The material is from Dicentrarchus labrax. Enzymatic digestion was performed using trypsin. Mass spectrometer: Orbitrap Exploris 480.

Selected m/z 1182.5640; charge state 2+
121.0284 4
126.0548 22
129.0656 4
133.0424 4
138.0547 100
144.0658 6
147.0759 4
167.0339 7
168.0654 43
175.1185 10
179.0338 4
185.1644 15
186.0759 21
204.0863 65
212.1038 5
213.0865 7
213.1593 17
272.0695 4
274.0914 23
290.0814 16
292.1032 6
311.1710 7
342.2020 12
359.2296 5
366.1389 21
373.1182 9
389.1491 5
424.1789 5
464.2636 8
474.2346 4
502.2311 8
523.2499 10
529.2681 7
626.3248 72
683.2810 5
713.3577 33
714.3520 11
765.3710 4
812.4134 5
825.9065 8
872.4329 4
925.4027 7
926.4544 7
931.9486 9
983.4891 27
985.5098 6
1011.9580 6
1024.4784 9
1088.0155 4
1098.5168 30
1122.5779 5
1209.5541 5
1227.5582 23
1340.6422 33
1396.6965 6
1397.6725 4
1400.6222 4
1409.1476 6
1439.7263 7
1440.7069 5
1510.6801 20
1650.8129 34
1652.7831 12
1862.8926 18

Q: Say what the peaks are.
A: 175.1185 (y(1) +R), 529.2681 (y(4) +PQE), 626.3248 (y(5) +P), 713.3577 (y(6) +S), 812.4134 (y(7) +V), 926.4544 (y(8) +N), 983.4891 (y(9) +G), 1098.5168 (y(10) +N[+0.9840]), 1227.5582 (y(11) +E), 1340.6422 (y(12) +L), 1439.7263 (y(13) +V), 1650.8129 (y(15) +PN), 825.9065 (y(15)^2+), 1862.8926 (y(17) +PD), 931.9486 (y(17)^2+), 1011.9580 (y(18)^2+ +C[+57.0215]), 213.1593 (b(2) +IV), 342.2020 (b(3) +E), 502.2311 (b(4) +C[+57.0215]), 925.4027 (b(8)), 1024.4784 (b(9) +V), 1209.5541 (y(11)-H2O), 185.1644 (a(2)), 474.2346 (a(4)), 212.1038 (internal PN), 213.0865 (internal PD), 272.0695 (internal EC[+57.0215]-H2O), 290.0814 (internal EC[+57.0215]), 311.1710 (internal PNV), 373.1182 (internal C[+57.0215]PD), 389.1491 (internal VEC[+57.0215]), 424.1789 (internal PDPN), 523.2499 (internal PDPNV), 133.0424 (C(cam) immonium)

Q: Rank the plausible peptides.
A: IVEC[+57.0215]PDPNVLEN[+0.9840]GNVSPPQER
Match probability: 99%
Other possibilities: none found